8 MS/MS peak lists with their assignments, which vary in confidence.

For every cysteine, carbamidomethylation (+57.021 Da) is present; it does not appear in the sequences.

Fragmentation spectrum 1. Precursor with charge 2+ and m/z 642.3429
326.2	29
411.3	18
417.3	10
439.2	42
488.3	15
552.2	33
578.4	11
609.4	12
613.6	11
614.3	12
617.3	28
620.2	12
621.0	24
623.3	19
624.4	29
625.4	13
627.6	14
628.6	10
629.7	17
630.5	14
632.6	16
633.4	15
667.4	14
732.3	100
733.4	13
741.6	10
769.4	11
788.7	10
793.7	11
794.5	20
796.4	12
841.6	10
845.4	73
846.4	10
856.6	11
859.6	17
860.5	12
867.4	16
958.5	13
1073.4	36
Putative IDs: {"(+26.02)-LADLLDEALER": "90%"}
Calculated monoisotopic mass: 1282.6769 Da
Error: -4.4 ppm
Annotation: 326.2 [b3], 411.3 [a4], 417.3 [y3], 439.2 [b4], 488.3 [y4], 552.2 [b5], 617.3 [y5], 667.4 [b6], 732.3 [y6], 733.4 [y6 iso1], 796.4 [b7], 845.4 [y7], 846.4 [y7 iso1], 867.4 [b8], 958.5 [y8], 1073.4 [y9]

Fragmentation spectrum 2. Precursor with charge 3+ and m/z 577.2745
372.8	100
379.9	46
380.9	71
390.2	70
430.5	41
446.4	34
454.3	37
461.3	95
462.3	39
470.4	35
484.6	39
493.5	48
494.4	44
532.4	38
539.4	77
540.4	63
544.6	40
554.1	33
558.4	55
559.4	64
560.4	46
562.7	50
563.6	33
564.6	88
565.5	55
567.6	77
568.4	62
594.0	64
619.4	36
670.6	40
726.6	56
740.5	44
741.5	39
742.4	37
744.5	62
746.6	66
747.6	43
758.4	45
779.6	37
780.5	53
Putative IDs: no peptide assigned

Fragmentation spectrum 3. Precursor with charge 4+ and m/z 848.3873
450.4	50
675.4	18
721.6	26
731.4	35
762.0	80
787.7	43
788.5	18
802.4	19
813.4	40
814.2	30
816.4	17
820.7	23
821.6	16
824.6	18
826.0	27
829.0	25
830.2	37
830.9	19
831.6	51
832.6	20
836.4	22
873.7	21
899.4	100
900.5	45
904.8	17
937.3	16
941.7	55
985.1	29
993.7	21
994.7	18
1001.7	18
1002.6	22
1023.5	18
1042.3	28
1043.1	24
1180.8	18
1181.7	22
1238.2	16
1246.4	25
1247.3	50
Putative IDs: {"QENVYYYITTLNENYHM(+15.99)PAMPAGAEEGIR": "25%", "QENVYYYITTLNENYHMPAM(+15.99)PAGAEEGIR": "10%", "other": "65%"}
These differ only in where the modification sits.
Annotation (top candidate): 450.4 [y9^2+], 731.4 [y7], 802.4 [y8], 873.7 [b14^2+], 899.4 [y9], 900.5 [y9 iso1], 1023.5 [b16^2+], 1246.4 [b20^2+]

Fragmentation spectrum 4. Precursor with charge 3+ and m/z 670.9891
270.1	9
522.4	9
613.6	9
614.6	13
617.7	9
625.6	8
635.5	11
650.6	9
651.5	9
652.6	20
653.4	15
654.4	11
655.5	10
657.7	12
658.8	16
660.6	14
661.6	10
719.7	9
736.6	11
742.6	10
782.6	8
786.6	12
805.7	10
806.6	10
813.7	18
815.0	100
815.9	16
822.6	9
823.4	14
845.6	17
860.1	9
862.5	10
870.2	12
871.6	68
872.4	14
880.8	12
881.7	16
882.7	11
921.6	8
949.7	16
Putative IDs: {"LGVLGDWSHPYLTM(+31.99)DFK": "20%", "LGVLGDW(+31.99)SHPYLTMDFK": "15%", "other": "65%"}
These differ only in where the modification sits.
Annotation (top candidate): 270.1 [b3], 613.6 [b11^2+], 614.6 [y15^3+], 786.6 [y12^2+ or y6], 815.0 [y13^2+], 871.6 [y14^2+], 949.7 [y16^2+ or y7]

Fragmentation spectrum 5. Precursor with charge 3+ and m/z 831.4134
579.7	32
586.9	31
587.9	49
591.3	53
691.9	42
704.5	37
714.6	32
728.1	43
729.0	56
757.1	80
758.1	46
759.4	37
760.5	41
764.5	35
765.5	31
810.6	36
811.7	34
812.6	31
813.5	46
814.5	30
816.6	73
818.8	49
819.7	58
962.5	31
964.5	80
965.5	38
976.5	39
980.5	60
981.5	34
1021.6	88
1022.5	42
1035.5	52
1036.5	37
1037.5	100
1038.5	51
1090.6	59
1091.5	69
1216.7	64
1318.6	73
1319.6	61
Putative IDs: {"RIETLFTNDLDHGP(+15.99)YISETVR": "65%", "RIETLFTNDLDH(+15.99)GPYISETVR": "5%", "other": "30%"}
These differ only in where the modification sits.
Annotation (top candidate): 587.9 [y10^2+], 591.3 [y5], 704.5 [y6], 757.1 [b13^2+], 759.4 [y13^2+], 760.5 [b6], 813.5 [b14^2+], 816.6 [y14^2+], 980.5 [y8], 981.5 [y8 iso1], 1037.5 [y9], 1038.5 [y9 iso1], 1090.6 [b9], 1318.6 [b11], 1319.6 [b11 iso1]

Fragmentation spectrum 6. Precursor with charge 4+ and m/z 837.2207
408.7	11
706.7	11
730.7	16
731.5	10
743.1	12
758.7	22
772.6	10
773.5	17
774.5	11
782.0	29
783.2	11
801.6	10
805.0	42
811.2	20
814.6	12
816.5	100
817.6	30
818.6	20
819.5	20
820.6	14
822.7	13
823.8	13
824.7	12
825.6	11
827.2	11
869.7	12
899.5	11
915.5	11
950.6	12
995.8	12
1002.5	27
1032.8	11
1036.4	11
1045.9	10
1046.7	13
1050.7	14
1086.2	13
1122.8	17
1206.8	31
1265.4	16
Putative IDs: {"AGLVPFTLHKPLLEQLQTLSGVSVPCVITAR as its M+1 isotope": "85%", "other": "15%"}
Chemical formula: C152H254N40O42S
Calculated monoisotopic mass: 3343.8690 Da
Annotation: 408.7 [y7^2+], 782.0 [b22^3+], 805.0 [b23-H2O^3+], 816.5 [y7], 817.6 [y7 iso1], 915.5 [y8], 1002.5 [y9], 1036.4 [y19^2+], 1046.7 [b10-H2O], 1050.7 [b19^2+], 1122.8 [b21^2+], 1206.8 [b23-H2O^2+], 1265.4 [b24^2+]

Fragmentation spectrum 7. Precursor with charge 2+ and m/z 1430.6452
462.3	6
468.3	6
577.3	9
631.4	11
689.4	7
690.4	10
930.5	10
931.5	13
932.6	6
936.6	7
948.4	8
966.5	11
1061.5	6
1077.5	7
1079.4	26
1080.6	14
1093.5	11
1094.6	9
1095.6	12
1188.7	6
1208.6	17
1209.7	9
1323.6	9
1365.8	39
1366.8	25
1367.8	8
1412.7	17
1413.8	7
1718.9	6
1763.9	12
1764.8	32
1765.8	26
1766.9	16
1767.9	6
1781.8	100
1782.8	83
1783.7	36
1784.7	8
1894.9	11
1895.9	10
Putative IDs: {"EQEVYMGEIPLM(+15.99)TDNGTFVIN(+0.98)GTER": "80%", "EQEVYMGEIP(+15.99)LMTDNGTFVIN(+0.98)GTER": "5%", "other": "15%"}
These differ only in where the modification sits.
Annotation (top candidate): 462.3 [y4], 468.3 [b4-H2O], 577.3 [y5], 631.4 [b5-H2O], 690.4 [y6], 936.6 [y8], 948.4 [b8-H2O], 966.5 [b8], 1061.5 [b9-H2O], 1077.5 [y10-NH3], 1079.4 [b9], 1080.6 [b9 iso1], 1208.6 [y11], 1209.7 [y11 iso1], 1323.6 [y12], 1763.9 [y16-H2O], 1764.8 [y16-NH3], 1765.8 [y16-NH3 iso1], 1781.8 [y16], 1782.8 [y16 iso1], 1894.9 [y17], 1895.9 [y17 iso1]

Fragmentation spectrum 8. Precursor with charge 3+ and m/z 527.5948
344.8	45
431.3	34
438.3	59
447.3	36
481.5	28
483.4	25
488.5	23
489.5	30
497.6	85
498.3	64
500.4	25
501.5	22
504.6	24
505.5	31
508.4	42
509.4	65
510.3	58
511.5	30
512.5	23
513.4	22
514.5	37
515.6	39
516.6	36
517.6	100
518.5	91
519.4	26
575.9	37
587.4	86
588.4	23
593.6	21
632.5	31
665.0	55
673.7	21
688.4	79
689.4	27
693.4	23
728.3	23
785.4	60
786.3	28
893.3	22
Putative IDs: {"AYE(+14.02)DAETVTGVINGK": "20%", "AYEDAE(+14.02)TVTGVINGK": "10%", "AYED(+14.02)AETVTGVINGK": "5%", "other": "65%"}
These differ only in where the modification sits.
Annotation (top candidate): 344.8 [y7^2+], 431.3 [y4], 438.3 [b8-H2O^2+], 447.3 [b8^2+], 497.6 [b9^2+], 500.4 [y10-H2O^2+], 509.4 [y10^2+], 575.9 [b11^2+], 587.4 [y6], 588.4 [y6 iso1], 632.5 [b12^2+], 673.7 [y13^2+], 688.4 [y7], 693.4 [b6], 893.3 [b8]

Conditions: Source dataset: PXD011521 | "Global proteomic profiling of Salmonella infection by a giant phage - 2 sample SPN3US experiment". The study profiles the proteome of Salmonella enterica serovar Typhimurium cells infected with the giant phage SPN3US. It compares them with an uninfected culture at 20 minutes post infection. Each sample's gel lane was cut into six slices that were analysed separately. Proteolysis: trypsin. The data come from LTQ Orbitrap Velos. Expect fragment mass errors of up to 0.5 m/z.